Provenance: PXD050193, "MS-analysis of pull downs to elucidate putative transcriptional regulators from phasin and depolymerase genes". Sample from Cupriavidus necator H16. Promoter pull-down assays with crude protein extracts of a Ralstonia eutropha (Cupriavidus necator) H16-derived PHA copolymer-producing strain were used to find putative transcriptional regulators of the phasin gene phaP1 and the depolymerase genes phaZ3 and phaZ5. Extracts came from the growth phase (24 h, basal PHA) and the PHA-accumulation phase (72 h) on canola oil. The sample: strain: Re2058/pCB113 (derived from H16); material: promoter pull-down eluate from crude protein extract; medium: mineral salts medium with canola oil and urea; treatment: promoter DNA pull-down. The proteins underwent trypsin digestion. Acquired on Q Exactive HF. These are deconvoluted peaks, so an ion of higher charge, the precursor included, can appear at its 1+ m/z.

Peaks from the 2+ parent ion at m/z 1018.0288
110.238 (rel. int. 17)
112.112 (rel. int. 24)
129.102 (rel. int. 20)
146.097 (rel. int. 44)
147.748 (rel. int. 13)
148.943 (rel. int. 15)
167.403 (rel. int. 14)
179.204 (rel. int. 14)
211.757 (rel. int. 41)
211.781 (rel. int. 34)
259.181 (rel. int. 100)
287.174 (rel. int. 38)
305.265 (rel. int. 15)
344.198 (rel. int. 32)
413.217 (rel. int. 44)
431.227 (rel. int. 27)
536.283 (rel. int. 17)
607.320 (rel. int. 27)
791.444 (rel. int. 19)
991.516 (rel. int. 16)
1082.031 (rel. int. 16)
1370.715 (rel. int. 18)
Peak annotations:
y5: 536.283
y6: 607.320
y8: 791.444
y10: 991.516
b2: 287.174
b3: 344.198
b4: 431.227
y1-H2O: 129.102
b4-H2O: 413.217
a1: 112.112
a2: 259.181
Proposed sequence: [Delta:H(2)C(2)]-LFGSVTNADIAEALAGQGFK [0.40]
Neutral mass: 2034.043 Da